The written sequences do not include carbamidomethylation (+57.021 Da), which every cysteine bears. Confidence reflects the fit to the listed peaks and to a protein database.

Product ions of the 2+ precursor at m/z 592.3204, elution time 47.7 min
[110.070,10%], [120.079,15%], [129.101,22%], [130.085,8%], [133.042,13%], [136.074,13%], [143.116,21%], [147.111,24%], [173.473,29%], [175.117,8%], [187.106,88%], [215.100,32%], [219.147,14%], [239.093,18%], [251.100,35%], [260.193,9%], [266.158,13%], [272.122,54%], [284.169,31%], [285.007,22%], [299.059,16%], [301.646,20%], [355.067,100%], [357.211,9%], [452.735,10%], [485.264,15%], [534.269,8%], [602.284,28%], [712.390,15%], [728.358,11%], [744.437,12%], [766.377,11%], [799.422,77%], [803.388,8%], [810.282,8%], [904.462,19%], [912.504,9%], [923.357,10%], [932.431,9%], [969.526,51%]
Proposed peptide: DVGISSELVHK, probability 99%
Modifications: none; Molecular formula: C51H86N14O18; Calculated mass: 1182.6245 Da; Cleavages seen: 6 of 10; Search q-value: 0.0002; Precursor neutral mass: 1182.626 Da
Assigned peaks: 147.111 [y(1)], 284.169 [y(2)], 712.390 [y(6)], 799.422 [y(7)], 912.504 [y(8)], 969.526 [y(9)], 485.264 [y(9)++], 215.100 [b(2)], 272.122 [b(3)], 129.101 [y(1)-H2O], 130.085 [y(1)-NH3], 266.158 [y(2)-H2O], 187.106 [a(2)], 357.211 [int(VGIS)], 110.070 [Imm-H]
Further peaks fit a co-eluting peptide: DYCAHYLLK (2+, m/z 591.78): 260.193 [y(2)], 744.437 [y(6)], 810.282 [b(6)], 904.462 [y(7)], 923.357 [b(7)]

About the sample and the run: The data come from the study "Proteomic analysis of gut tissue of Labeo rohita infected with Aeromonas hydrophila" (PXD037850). The sample is from Labeo rohita. Conditions of this sample: material: intestine tissue; treatment: vehicle (PBS injection); time: 48 hours post infection. The peptides come from proteins digested with trypsin. The instrument was Orbitrap Fusion, and the fragmentation method was HCD.